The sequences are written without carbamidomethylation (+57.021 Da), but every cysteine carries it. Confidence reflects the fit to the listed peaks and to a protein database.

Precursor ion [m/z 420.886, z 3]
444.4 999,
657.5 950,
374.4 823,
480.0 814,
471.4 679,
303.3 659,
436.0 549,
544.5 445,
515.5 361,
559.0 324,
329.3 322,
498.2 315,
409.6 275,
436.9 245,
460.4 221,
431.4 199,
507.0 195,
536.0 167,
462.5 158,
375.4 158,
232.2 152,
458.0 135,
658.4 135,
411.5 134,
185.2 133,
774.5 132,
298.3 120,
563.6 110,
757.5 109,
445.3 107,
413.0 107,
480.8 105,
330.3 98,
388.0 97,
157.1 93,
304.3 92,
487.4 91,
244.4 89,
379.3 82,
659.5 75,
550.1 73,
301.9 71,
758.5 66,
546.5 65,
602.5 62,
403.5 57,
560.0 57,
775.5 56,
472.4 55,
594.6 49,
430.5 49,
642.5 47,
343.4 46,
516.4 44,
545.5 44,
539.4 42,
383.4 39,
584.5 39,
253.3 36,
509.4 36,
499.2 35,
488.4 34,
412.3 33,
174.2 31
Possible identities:
1) W[+3.9949]RPSGADLAAGR - 0.75
2) anything else - 0.25
Precursor neutral mass: 1259.636 Da
What each peak is:
444.4 999 "b3 or b8 2+",
657.5 950 "?",
374.4 823 "y4",
480.0 814 "b9 2+",
471.4 679 "?",
303.3 659 "y3",
436.0 549 "?",
544.5 445 "?",
515.5 361 "b10 2+",
559.0 324 "?",
329.3 322 "?",
498.2 315 "?",
409.6 275 "y9 2+",
436.9 245 "?",
460.4 221 "?",
431.4 199 "?",
507.0 195 "?",
536.0 167 "y11 2+",
462.5 158 "?",
375.4 158 "y4 M+1",
232.2 152 "y2",
458.0 135 "y10 2+",
658.4 135 "?",
411.5 134 "?",
185.2 133 "?",
774.5 132 "b7",
298.3 120 "?",
563.6 110 "?",
757.5 109 "?",
445.3 107 "?",
413.0 107 "?",
480.8 105 "?",
330.3 98 "?",
388.0 97 "b7 2+",
157.1 93 "y1-H2O",
304.3 92 "?",
487.4 91 "y5",
244.4 89 "y5 2+",
379.3 82 "?",
659.5 75 "?",
550.1 73 "?",
301.9 71 "y6 2+",
758.5 66 "?",
546.5 65 "?",
602.5 62 "y6",
403.5 57 "?",
560.0 57 "?",
775.5 56 "b7 M+1",
472.4 55 "?",
594.6 49 "?",
430.5 49 "?",
642.5 47 "?",
343.4 46 "?",
516.4 44 "?",
545.5 44 "?",
539.4 42 "?",
383.4 39 "?",
584.5 39 "y6-H2O",
253.3 36 "?",
509.4 36 "?",
499.2 35 "?",
488.4 34 "y5 M+1",
412.3 33 "?",
174.2 31 "b2 2+"

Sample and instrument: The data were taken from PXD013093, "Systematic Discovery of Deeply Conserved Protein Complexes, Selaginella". Sampled organism(s): Selaginella moellendorffii. Peptides were generated by digestion with trypsin. The instrument in this experiment was Orbitrap Fusion Lumos. Expect fragment mass errors of up to 0.5 m/z.